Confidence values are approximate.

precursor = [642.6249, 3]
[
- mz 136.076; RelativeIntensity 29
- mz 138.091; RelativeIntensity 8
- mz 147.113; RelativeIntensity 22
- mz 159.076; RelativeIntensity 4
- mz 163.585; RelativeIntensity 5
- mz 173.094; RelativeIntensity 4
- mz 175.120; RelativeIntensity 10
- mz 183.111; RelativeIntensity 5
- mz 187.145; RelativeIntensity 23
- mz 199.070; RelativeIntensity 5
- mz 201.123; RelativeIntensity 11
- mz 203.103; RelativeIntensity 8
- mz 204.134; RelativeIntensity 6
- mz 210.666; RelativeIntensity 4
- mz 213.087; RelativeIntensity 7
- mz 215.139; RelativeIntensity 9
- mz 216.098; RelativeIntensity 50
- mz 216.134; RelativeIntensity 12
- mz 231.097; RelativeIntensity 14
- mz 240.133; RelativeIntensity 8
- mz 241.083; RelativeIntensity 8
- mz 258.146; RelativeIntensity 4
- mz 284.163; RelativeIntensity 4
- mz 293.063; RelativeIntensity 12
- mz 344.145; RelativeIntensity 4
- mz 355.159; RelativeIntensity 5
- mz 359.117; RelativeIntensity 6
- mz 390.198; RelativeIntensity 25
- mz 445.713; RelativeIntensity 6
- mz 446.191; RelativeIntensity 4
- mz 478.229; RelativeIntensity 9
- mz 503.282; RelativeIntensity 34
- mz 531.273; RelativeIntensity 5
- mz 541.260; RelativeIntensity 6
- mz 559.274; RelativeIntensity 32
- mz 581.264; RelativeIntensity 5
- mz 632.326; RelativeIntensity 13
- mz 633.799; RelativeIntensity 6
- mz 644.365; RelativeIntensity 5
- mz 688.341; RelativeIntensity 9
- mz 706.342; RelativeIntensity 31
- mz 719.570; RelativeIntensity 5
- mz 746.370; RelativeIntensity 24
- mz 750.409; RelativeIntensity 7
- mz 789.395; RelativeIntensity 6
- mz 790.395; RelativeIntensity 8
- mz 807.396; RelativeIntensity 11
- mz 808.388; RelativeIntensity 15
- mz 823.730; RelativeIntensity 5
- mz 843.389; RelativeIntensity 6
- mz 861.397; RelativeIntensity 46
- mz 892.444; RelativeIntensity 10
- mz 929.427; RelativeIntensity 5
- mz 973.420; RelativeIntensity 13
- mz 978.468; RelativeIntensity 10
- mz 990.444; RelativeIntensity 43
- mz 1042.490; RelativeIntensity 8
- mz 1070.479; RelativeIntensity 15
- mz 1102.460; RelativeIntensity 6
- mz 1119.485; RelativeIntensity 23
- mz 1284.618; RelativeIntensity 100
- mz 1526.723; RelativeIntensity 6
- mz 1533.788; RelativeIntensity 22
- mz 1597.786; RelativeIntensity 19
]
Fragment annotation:
  147.113 y1 +K
  390.198 y3 +NE
  503.282 y4 +L
  632.326 y5 +E
  746.370 y6 +N
  861.397 y7 +D
  990.444 y8 +E
  1119.485 y9 +E
  216.134 b2 +SK
  446.191 b4 +DD
  559.274 b5 +I
  706.342 b6 +F
  807.396 b7 +T
  258.146 y2-H2O
  843.389 y7-H2O
  973.420 y8-NH3
  1102.460 y9-NH3
  541.260 b5-H2O
  688.341 b6-H2O
  203.103 int(TE-CO)
  213.087 int(TE-H2O)
  231.097 int(TE)
  344.145 int(DDI)
Top candidate: SKDDIFTEEDNELNEK (high, 99%)
Modifications: none
Molecular formula: C80H124N20O35
Precursor mass error: -0.5 ppm
Explained intensity: 44%
Cleavages seen: 12 of 15
Species: Flavobacterium johnsoniae
Observed mass: 1924.853 Da

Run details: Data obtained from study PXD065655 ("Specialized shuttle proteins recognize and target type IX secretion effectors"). Organism(s): Flavobacterium johnsoniae. Experimental condition: strain: CJ1827 (streptomycin-resistant derivative of ATCC 17061); material: cell lysate; medium: Casitone Yeast Extract (CYE); extract: anti-GFP co-immunoprecipitation after DSSO cross-linking. Digestion of the proteins employed trypsin. Mass spectrometer: Q Exactive Plus. These are deconvoluted peaks, so an ion of higher charge, the precursor included, can appear at its 1+ m/z.